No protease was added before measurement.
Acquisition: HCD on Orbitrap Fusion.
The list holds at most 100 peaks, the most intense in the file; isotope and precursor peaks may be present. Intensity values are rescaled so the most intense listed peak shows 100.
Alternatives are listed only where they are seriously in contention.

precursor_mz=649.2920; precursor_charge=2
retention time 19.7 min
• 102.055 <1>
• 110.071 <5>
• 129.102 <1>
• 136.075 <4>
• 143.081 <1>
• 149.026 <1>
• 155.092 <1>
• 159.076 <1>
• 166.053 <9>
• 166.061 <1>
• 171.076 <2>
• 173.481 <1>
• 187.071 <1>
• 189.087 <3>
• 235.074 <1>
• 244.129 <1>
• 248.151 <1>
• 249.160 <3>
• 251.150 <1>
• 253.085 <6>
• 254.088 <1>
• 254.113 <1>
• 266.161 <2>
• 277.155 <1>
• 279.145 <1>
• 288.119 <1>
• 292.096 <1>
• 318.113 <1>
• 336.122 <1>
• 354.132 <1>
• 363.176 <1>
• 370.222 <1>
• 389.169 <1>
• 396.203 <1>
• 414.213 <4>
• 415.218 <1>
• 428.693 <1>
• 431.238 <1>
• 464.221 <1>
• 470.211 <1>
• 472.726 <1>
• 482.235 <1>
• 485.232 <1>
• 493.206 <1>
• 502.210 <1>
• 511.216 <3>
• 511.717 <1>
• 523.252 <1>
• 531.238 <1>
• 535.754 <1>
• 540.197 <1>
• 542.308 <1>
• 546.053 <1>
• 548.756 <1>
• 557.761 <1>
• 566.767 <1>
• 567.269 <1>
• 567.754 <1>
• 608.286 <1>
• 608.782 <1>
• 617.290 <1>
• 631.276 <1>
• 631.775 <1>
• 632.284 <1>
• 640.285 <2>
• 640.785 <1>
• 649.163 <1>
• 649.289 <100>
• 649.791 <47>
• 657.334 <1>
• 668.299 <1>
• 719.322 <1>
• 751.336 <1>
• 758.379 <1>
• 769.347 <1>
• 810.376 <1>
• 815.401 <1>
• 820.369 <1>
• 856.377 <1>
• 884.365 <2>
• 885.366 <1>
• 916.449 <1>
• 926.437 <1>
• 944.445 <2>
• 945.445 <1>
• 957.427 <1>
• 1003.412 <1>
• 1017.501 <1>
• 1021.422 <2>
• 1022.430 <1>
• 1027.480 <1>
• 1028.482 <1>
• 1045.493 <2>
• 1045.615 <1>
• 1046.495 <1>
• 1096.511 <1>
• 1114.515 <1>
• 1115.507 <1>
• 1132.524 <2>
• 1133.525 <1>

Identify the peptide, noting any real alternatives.
YLHKDTGETSM(+15.99)
Estimated probability: 99%

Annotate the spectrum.
102.055  immonium E
110.071  immonium H
136.075  immonium Y
159.076  internal-TG
166.053  y1
187.071  internal-GE
189.087  y2-CH4SO
235.074  y2-H2O
244.129  internal-KD
249.160  a2
251.150  internal-LH
253.085  y2
254.088  y2 isotope
266.161  internal-HK
277.155  b2
288.119  internal-TGE
336.122  y3-H2O
354.132  y3
389.169  internal-TGET
396.203  b3-H2O
414.213  b3
415.218  b3 isotope
472.726  b8²⁺
482.235  internal-HKDT
502.210  y9-H2O²⁺
511.216  y9²⁺
511.717  y9²⁺ isotope
523.252  b9²⁺
535.754  y10-CH4SO²⁺
540.197  y5
542.308  b4
557.761  b10-H2O²⁺
566.767  b10²⁺
567.754  y10²⁺
617.290  p-CH4SO²⁺
640.285  p-H2O²⁺
640.785  p-H2O²⁺ isotope
649.289  p²⁺
649.791  p²⁺ isotope
657.334  b5
758.379  b6
815.401  b7
820.369  y8-CH4SO
884.365  y8
885.366  y8 isotope
916.449  a8
926.437  b8-H2O
944.445  b8
945.445  b8 isotope
957.427  y9-CH4SO
1003.412  y9-H2O
1017.501  a9
1021.422  y9
1022.430  y9 isotope
1027.480  b9-H2O
1028.482  b9-H2O isotope
1045.493  b9
1046.495  b9 isotope
1114.515  b10-H2O
1132.524  b10
1133.525  b10 isotope

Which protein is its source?
STEAP1 protein (STEAP1, Q9UHE8), residues 27 to 37.

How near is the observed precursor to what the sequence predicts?
The error is +2.9 ppm relative to the theoretical m/z of 649.2901.